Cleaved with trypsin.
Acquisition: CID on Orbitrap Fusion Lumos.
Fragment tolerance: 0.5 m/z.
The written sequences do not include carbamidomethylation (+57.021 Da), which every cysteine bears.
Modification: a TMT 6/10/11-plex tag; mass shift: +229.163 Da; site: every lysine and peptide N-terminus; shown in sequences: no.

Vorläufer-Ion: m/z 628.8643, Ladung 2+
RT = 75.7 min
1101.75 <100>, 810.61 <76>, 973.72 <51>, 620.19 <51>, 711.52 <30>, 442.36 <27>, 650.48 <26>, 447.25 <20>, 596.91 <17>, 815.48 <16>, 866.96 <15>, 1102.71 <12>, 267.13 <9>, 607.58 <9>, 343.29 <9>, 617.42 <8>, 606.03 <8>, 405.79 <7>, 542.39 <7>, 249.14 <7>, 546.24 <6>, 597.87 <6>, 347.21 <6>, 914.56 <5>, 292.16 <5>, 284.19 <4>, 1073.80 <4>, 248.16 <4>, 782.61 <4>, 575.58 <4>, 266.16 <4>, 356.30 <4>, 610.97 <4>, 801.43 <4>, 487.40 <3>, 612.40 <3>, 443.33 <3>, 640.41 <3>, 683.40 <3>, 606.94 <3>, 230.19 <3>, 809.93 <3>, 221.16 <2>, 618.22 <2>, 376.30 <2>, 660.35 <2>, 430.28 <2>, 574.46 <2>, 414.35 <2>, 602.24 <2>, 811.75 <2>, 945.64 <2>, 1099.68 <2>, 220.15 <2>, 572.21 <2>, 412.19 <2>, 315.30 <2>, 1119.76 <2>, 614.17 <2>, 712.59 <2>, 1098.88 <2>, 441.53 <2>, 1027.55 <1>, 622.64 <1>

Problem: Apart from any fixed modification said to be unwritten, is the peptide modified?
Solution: No modifications to list.

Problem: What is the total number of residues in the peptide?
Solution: The peptide is 9 residues long.

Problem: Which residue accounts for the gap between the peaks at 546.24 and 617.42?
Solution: Peak-to-peak difference 71.18; matches alanine (A), residue mass 71.04.

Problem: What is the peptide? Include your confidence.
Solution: LVPTAVYQH
Estimated confidence: near certain

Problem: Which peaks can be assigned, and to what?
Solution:
284.19,y(2) +QH
447.25,y(3) +Y
546.24,y(4) +V
617.42,y(5) +A
815.48,y(7) +PT
914.56,y(8) +V
343.29,b(1) +L
442.36,b(2) +V
640.41,b(4) +PT
711.52,b(5) +A
810.61,b(6) +V
973.72,b(7) +Y
1101.75,b(8) +Q
266.16,y(2)-H2O
267.13,y(2)-NH3
430.28,y(3)-NH3
315.30,a(1)
414.35,a(2)
782.61,a(6)
1073.80,a(8)
620.19,precursor-H2O^2+
443.33,b(2) isotope
618.22,y(5) isotope
712.59,b(5) isotope
811.75,b(6) isotope
1102.71,b(8) isotope

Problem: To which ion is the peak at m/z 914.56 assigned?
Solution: m/z 914.56 = y(8); the last 8 residues (VPTAVYQH), charge 1+.

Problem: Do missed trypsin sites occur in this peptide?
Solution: No, none.

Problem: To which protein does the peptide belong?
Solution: PH-interacting protein (PHIP, Q8WWQ0), residues 164 to 172.

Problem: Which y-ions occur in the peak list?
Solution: y2, y3, y4, y5, y7 and y8.